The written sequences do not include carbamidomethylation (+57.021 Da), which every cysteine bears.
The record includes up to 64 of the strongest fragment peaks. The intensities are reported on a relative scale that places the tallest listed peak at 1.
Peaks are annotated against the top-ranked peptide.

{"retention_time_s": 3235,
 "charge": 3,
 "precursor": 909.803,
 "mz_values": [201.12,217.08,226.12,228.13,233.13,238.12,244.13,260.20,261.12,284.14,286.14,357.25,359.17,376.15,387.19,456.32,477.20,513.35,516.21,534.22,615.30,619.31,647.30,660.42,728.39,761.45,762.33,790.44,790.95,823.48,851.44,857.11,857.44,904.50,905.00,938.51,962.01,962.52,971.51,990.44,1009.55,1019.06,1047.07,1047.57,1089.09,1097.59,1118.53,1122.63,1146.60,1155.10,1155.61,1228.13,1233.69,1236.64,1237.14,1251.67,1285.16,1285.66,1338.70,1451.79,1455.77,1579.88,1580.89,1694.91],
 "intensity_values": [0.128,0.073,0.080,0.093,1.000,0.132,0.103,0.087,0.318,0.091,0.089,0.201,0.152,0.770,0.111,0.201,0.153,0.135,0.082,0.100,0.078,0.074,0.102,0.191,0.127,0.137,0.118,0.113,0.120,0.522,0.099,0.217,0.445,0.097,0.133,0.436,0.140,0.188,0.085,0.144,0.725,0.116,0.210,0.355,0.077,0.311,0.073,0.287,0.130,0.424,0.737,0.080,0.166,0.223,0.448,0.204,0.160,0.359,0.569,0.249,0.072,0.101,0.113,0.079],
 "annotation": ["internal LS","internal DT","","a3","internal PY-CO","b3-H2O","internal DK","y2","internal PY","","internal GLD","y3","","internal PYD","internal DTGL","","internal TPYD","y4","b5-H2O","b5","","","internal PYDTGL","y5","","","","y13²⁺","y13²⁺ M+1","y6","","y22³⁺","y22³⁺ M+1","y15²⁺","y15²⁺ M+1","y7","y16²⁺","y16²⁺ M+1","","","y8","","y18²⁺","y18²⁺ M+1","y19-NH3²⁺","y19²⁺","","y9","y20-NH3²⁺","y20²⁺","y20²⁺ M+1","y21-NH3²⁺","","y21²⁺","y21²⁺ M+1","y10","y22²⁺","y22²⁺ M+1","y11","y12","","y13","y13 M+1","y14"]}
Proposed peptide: GTPYDTGLDLDKLSEIADYFRPLK (high)
Modifications: none
Elemental formula: C124H191N29O40
Monoisotopic mass: 2726.3803 Da
Matched intensity: 87%
Bonds covered: 20 of 23
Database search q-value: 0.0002
From protein: Conserved carboxylase region (Cthe_0701, A3DDA7)
Position in protein: 251-274
Stretches of unproven order: G1-T2, G7-L8, L23-K24

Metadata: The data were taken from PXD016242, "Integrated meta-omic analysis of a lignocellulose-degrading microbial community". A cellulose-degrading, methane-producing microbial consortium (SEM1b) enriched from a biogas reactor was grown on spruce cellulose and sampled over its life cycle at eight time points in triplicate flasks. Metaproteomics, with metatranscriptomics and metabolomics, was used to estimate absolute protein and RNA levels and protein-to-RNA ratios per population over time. Sample conditions: organism: SEM1b microbial consortium (Ruminiclostridium thermocellum, Coprothermobacter proteolyticus, Methanothermobacter thermautotrophicus and others); material: cells from culture; medium: spruce cellulose medium; time: 13 h. Proteins were proteolysed with trypsin. The instrument in this experiment was Q Exactive; ions were fragmented by HCD.